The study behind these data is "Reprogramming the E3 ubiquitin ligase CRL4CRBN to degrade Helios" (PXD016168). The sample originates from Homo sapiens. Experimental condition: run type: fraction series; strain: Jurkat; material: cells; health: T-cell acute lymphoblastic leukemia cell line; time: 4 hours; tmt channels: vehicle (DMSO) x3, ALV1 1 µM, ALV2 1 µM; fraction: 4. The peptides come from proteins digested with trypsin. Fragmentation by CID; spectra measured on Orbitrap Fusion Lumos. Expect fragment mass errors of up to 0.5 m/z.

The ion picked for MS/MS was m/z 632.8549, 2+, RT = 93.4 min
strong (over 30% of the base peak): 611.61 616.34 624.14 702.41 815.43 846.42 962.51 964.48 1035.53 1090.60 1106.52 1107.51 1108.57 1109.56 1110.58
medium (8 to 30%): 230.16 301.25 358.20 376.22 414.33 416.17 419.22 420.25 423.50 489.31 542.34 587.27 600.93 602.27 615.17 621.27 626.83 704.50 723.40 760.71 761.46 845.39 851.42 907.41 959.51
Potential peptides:
* [TMT6plex]-ALQC[Carbamidomethyl]LFQR (prob. 99%)
Elemental formula: C53[13C]4H94N15[15N]O14S
Backbone bonds with an ion: 7 of 7
Protein: Monofunctional C1-tetrahydrofolate synthase, mitochondrial (MTHFD1L, Q6UB35)
Residues: 235-242
Fragment assignments:
- 723.40: y5
- 851.42: y6
- 964.48: y7
- 301.25: b1
- 414.33: b2
- 542.34: b3
- 702.41: b4
- 815.43: b5
- 962.51: b6
- 1090.60: b7
- 624.14: prec-H2O++